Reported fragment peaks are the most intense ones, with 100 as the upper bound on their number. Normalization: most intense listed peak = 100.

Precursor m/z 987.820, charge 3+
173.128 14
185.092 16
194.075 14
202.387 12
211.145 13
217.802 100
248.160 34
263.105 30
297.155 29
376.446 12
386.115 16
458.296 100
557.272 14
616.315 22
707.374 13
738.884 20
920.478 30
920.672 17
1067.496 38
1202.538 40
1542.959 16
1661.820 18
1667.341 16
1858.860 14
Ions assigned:
248.160 → y2
458.296 → y4
920.478 → y8
738.884 → y13++
616.315 → b6
1202.538 → b12
297.155 → int. PAQ
557.272 → int. PAQIM[Oxidation]
Best hit: M[Oxidation]GQLGLGNQTDAVPSPAQIM[Oxidation]YNGQPITK
Confidence: 60%
Other possibilities: none close
Observed mass: 2960.438 Da

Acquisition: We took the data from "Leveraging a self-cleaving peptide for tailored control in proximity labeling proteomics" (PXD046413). The sample was obtained from Homo sapiens. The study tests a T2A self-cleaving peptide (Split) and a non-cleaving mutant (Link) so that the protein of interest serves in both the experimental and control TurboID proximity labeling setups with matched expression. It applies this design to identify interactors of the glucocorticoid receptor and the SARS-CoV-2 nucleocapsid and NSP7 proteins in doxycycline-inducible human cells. Conditions of this sample: material: cells; extract: streptavidin pull-down of biotinylated proteins. Proteins were digested with trypsin. Data were collected on Q Exactive HF. Where isotope peaks gave a fragment's charge, it was converted to its singly charged m/z.